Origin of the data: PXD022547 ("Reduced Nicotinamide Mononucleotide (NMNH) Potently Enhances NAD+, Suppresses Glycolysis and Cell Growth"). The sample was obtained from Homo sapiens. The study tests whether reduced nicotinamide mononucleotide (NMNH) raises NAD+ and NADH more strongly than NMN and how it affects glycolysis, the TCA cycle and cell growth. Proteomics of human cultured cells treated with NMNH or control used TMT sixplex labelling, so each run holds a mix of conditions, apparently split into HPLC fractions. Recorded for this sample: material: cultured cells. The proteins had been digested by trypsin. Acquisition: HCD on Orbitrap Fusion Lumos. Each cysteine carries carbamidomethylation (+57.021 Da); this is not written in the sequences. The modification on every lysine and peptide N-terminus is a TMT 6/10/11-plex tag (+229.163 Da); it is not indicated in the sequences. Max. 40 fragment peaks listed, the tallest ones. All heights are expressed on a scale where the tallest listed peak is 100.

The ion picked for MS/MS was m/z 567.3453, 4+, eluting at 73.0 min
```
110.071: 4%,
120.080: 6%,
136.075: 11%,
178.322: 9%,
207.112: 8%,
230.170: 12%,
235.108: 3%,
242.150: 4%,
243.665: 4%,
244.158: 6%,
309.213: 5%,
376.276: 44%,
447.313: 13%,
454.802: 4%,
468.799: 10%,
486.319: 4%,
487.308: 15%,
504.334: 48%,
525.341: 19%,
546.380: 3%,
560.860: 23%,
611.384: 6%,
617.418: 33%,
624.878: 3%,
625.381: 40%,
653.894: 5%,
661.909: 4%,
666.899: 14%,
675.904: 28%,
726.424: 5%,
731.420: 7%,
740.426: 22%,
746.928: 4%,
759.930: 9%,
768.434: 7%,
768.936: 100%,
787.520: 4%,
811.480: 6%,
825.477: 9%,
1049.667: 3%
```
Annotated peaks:
- Y immonium, 136.075
- intact tag, 230.170
- LQ internal, 242.150
- y(2)-17^2+, 244.158
- y(3)^2+, 309.213
- y(1), 376.276
- b(4)^2+, 468.799
- y(2)-18, 486.319
- y(2)-17, 487.308
- y(2), 504.334
- b(5)^2+, 525.341
- b(6)^2+, 560.860
- y(3), 617.418
- b(7)^2+, 625.381
- b(8)-18^2+, 666.899
- b(8)^2+, 675.904
- b(9)-18^2+, 731.420
- b(9)^2+, 740.426
- b(10)-18^2+, 759.930
- b(10)^2+, 768.936
- y(5), 787.520
- b(11)^2+, 825.477
- b(5), 1049.667
Top candidate: YKSVLAETEGILQK
Probability: 99%
Competing matches: none close
Formula: C95[13C]12H179N20[15N]3O29
Theoretical neutral mass: 2265.3553 Da
Precursor mass error: -1.4 ppm
Bonds covered: 10 of 13
Source protein: Kinectin (KTN1, Q86UP2)
Protein's organism: Homo sapiens
Neutral mass: 2265.352 Da
Stretches of unproven order: Y1-V4